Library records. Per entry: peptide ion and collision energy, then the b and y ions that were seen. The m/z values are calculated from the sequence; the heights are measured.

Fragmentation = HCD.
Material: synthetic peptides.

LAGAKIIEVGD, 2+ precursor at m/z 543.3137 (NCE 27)
134.0448	300	y1+
185.1284	380	b2+
191.0663	999	y2+
242.1499	50	b3+
290.1347	280	y3+
313.1870	50	b4+
398.7500	140	b8++
419.1772	60	y4+
441.2820	50	b5+
448.2842	70	b9++
476.7949	50	b10++
532.2613	20	y5+
554.3661	90	b6+
667.4501	110	b7+
773.4404	30	y7+
796.4927	430	b8+
844.4775	10	y8+
895.5612	280	b9+
901.4989	260	y9+
952.5826	40	b10+
972.5360	90	y10+

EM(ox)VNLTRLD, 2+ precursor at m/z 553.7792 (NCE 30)
134.0448	125	y1+
247.1288	135	y2+
277.0853	406	b2+
376.1537	73	b3+
403.2299	208	y3+
489.2579	83	y8++
504.2776	718	y4+
617.3617	500	y5+
731.4046	978	y6+
830.4730	999	y7+

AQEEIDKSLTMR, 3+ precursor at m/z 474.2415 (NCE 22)
200.1030	200	b2+
329.1456	20	b3+
368.2127	20	y6++
407.2071	90	y3+
425.7262	30	y7++
458.1881	10	b4+
482.2682	60	y8++
520.2912	30	y4+
546.7896	130	y9++
607.3232	50	y5+
611.3108	999	y10++
675.3401	80	y11++
735.4182	10	y6+
850.4451	20	y7+
901.4261	20	b8+

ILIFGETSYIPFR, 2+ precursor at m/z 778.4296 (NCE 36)
175.1190	160	y1+
227.1754	999	b2+
322.1874	20	y2+
340.2595	90	b3+
419.2401	500	y3+
532.3242	130	y4+
695.3875	100	y5+
782.4196	190	y6+
883.4672	340	y7+
1012.5098	130	y8+
1069.5312	659	y9+
1216.5997	709	y10+
1329.6837	240	y11+
1442.7678	20	y12+

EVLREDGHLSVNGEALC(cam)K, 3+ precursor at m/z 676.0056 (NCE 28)
147.1128	100	y1+
229.1183	10	b2+
307.1435	280	y2+
420.2275	70	y3+
445.7237	160	y8++
468.7303	999	b8++
491.2646	100	y4+
525.2723	400	b9++
545.7817	50	y10++
568.7884	430	b10++
618.3226	100	b11++
620.3073	50	y5+
642.8219	160	y12++
675.3441	430	b12++
677.3287	190	y6+
703.8548	60	b13++
742.3730	220	b6+
768.3761	230	b14++
791.3716	430	y7+
799.3945	150	b7+
803.8947	350	b15++
860.4366	190	b16++
890.4400	230	y8+
899.4492	40	y16++
936.4534	250	b8+
940.4520	50	b17++
977.4720	649	y9+
1049.5375	40	b9+
1090.5562	170	y10+

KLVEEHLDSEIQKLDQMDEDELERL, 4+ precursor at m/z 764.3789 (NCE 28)
132.1019	666	y1+
242.1863	444	b2+
288.2030	444	y2+
368.7030	666	b6++
417.2456	444	y3+
425.2451	333	b7++
470.2973	111	b4+
482.7585	666	b8++
526.2745	111	b9++
530.3297	555	y4+
554.9736	222	b14+++
590.7958	777	b10++
593.3159	333	b15+++
599.3399	444	b5+
636.0021	222	b16+++
647.3379	333	b11++
659.3723	666	y5+
679.6823	111	b17+++
711.3672	444	b12++
718.0245	222	b18+++
736.3988	777	b6+
761.0388	222	b19+++
774.3992	888	y6+
775.4147	555	b13++
817.3905	222	y13++
819.3918	222	y20+++
862.4060	222	y21+++
889.4702	222	b15++
903.4418	888	y7+
905.4202	333	y22+++
937.9619	222	y15++
938.4431	999	y23+++
953.4995	444	b16++
964.5098	222	b8+
1018.4688	888	y8+
1045.9991	555	y17++
1103.5126	666	y18++
1180.5845	222	b10+

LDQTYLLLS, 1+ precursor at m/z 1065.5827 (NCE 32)
219.1339	70	y2+
229.1183	250	b2+
357.1768	609	b3+
458.2245	559	b4+
621.2878	999	b5+
734.3719	739	b6+
847.4560	250	b7+

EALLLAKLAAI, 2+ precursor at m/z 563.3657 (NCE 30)
132.1019	460	y1+
201.0870	999	b2+
203.1390	340	y2+
274.1761	50	y3+
314.1711	949	b3+
427.2551	320	b4+
515.3552	240	y5+
540.3392	80	b5+
586.3923	609	y6+
611.3763	100	b6+
699.4763	809	y7+
739.4713	40	b7+
812.5604	280	y8+
852.5553	150	b8+
923.5924	220	b9+
925.6445	170	y9+
994.6295	150	b10+

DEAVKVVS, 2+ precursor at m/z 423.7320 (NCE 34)
106.0499	539	y1+
205.1183	100	y2+
245.0768	999	b2+
304.1867	20	y3+
316.1139	440	b3+
371.2107	20	b7++
415.1823	230	b4+
432.2816	250	y4+
531.3501	120	y5+
543.2773	50	b5+
602.3872	150	y6+
642.3457	260	b6+
741.4141	40	b7+

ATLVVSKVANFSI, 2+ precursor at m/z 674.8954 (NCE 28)
132.1019	149	y1+
173.0921	194	b2+
219.1339	686	y2+
286.1761	418	b3+
366.2024	149	y3+
385.2445	805	b4+
480.2453	75	y4+
484.3130	239	b5+
492.2979	75	b10++
551.2824	45	y5+
565.8320	119	b11++
571.3450	60	b6+
609.3481	30	b12++
650.3508	60	y6+
699.4399	45	b7+
778.4457	164	y7+
798.5084	134	b8+
865.4778	656	y8+
869.5455	253	b9+
964.5462	999	y9+
983.5884	283	b10+
1063.6146	388	y10+
1130.6569	134	b11+
1176.6987	75	y11+
1217.6888	30	b12+

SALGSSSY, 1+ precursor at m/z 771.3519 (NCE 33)
159.0764	390	b2+
182.0812	470	y1+
269.1132	999	y2+
272.1605	569	b3+
329.1819	589	b4+
356.1452	280	y3+
416.2140	390	b5+
443.1772	140	y4+
500.1987	210	y5+
503.2460	70	b6+
613.2828	360	y6+

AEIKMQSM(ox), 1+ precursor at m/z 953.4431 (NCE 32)
166.0532	80	y1+
201.0870	490	b2+
253.0853	440	y2+
314.1711	400	b3+
381.1439	100	y3+
442.2660	300	b4+
512.1843	360	y4+
573.3065	999	b5+
640.2793	519	y5+
701.3651	559	b6+
753.3633	300	y6+
788.3971	280	b7+